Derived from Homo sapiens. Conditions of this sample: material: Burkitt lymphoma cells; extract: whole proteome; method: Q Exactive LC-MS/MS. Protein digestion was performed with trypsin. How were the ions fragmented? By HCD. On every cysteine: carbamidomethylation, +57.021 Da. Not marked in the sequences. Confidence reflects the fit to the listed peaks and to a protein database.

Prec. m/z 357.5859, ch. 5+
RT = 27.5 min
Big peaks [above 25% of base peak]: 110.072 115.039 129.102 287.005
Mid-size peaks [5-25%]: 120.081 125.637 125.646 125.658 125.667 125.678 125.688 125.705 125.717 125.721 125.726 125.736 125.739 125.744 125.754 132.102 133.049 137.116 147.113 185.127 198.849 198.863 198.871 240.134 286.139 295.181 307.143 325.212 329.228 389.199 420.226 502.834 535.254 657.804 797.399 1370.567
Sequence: IVKEPTSHDNKDICK - 0.90
PTMs: only the fixed ones | Chemical formula: C75H126N22O26S | Precursor mass error: -0.2 ppm | Explained intensity: 29% | From protein: E3 SUMO-protein ligase RanBP2 (RANBP2, P49792) | Location: 1322-1336 | Organism: Homo sapiens
Fragment ions:
129.102 → y(1)-H2O
110.072 → immonium H
307.143 → y(2)
147.113 → y(1)
535.254 → y(4)
420.226 → y(3)
657.804 → y(11)²⁺
389.199 → y(6)²⁺